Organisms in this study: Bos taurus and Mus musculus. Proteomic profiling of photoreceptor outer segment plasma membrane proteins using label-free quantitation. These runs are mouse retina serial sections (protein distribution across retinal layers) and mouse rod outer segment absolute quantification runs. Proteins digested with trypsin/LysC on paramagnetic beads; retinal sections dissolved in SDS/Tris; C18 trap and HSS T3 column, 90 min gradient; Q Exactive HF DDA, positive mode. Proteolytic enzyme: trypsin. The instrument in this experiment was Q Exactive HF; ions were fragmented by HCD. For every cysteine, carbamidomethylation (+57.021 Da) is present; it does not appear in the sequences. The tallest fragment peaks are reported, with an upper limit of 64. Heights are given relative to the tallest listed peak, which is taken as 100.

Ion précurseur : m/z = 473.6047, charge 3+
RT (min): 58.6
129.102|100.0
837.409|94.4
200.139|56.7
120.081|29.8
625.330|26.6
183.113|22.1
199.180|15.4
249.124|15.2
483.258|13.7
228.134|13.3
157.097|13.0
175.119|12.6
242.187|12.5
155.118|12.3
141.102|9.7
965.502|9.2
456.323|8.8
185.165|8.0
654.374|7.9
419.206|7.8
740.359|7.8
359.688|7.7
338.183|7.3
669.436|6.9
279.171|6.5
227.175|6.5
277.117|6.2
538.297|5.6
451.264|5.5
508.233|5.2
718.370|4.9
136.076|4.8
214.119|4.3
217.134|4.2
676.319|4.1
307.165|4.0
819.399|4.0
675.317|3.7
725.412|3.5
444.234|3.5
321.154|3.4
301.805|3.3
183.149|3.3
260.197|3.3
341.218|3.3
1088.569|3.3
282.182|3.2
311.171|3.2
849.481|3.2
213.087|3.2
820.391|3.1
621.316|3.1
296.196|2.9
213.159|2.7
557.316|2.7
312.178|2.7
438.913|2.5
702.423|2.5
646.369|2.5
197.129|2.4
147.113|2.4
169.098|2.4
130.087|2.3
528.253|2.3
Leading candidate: NLILKPDSSLYR
Confidence: 99%
Lower-ranked matches: none
PTMs: none
Formula: C64H107N17O19
Monoisotopic mass: 1417.7929 Da
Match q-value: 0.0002
Protein match: Regulator of G-protein signaling 9 (Rgs9, O54828)
Location: 91-102
Protein's organism: Mus musculus
Observed mass: 1417.792 Da
Order not fixed by the main ion series: N1-L2
Labelled peaks: 136.076 = imm(Y), 175.119 = y1, 199.180 = internal LI-CO, 200.139 = a2, 213.087 = internal PD, 227.175 = internal LI, 228.134 = b2, 242.187 = internal LK, 321.154 = y2-NH3, 338.183 = y2, 341.218 = b3, 419.206 = y7++, 451.264 = y3, 483.258 = y8++, 538.297 = y4, 625.330 = y5, 740.359 = y6, 819.399 = y7-H2O, 820.391 = y7-NH3, 837.409 = y7, 965.502 = y8